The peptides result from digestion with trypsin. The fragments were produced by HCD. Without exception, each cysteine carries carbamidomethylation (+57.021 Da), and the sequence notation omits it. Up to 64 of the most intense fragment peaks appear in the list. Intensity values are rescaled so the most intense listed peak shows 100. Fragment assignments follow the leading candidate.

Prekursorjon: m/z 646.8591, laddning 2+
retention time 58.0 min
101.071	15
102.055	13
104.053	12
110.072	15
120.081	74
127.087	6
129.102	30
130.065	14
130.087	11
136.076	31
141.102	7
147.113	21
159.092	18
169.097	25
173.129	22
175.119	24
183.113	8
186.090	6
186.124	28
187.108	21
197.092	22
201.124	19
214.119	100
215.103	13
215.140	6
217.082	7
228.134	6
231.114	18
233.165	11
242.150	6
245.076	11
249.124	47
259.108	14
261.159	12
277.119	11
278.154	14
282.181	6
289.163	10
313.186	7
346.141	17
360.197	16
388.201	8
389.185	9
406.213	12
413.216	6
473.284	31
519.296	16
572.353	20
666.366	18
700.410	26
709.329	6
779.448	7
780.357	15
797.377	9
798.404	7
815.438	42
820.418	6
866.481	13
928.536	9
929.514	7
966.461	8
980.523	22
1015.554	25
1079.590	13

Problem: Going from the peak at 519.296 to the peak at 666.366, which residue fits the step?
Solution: The peaks are 147.070 apart, matching phenylalanine (F) with residue mass 147.068.

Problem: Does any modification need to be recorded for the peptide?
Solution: No, there is none to report.

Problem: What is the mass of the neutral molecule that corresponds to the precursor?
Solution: Take the m/z, subtract 1.00728, multiply what remains by 2, and you get 1291.704 Da.

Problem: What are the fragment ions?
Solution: 147.11 [y1 +K] | 278.15 [y2 +M] | 406.21 [y3 +Q] | 519.30 [y4 +L] | 666.37 [y5 +F] | 779.45 [y6 +L] | 866.48 [y7 +S] | 980.52 [y8 +N] | 1079.59 [y9 +V] | 214.12 [b2 +VN] | 313.19 [b3 +V] | 1015.55 [b9] | 129.10 [y1-H2O] | 130.09 [y1-NH3] | 388.20 [y3-H2O] | 389.19 [y3-NH3] | 197.09 [b2-NH3] | 186.12 [a2] | 101.07 [Imm-Q] | 104.05 [Imm-M] | 120.08 [Imm-F]

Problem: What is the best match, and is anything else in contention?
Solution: VNVNSLFLQMK
How sure: 0.99
Not ruled out: n/a

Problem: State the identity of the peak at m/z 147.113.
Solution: The identity of the m/z 147.113 peak is y1: the last residue (K), charge 1+.

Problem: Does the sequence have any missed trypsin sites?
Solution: No, none.